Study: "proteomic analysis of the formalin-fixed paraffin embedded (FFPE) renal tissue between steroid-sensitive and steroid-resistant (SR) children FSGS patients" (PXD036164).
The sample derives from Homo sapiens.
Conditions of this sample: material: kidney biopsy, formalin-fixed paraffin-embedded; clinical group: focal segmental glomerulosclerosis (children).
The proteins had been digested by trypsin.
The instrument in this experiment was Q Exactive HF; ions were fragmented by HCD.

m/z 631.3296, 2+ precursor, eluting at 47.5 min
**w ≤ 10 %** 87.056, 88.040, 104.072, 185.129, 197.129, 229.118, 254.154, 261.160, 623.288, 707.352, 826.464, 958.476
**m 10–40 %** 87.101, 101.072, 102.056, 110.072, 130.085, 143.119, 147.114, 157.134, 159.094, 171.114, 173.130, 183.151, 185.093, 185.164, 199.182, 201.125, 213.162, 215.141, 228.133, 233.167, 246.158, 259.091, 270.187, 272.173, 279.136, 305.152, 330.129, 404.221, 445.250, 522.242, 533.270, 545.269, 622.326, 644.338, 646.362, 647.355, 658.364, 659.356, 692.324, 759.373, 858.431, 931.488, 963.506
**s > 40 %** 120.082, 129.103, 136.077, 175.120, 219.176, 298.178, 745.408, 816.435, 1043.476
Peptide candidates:
1. (fo)-IYVVDVGSEPR (prob. 0.85)
Elemental formula: C56H88N14O19
Calculated mass: 1260.6350 Da
Explained intensity: 22%
Protein: Methanethiol oxidase (SELENBP1, Q13228)
Protein positions: 104-114
Fragment assignments:
- 175.12: y1 +R
- 272.17: y2 +P
- 545.27: y5 +GSE
- 644.34: y6 +V
- 759.37: y7 +D
- 858.43: y8 +V
- 305.15: b2 +(fo)-IY
- 404.22: b3 +V
- 622.33: prec-H2O(2+)
- 88.04: imm D
- 102.06: imm E
- 136.08: imm Y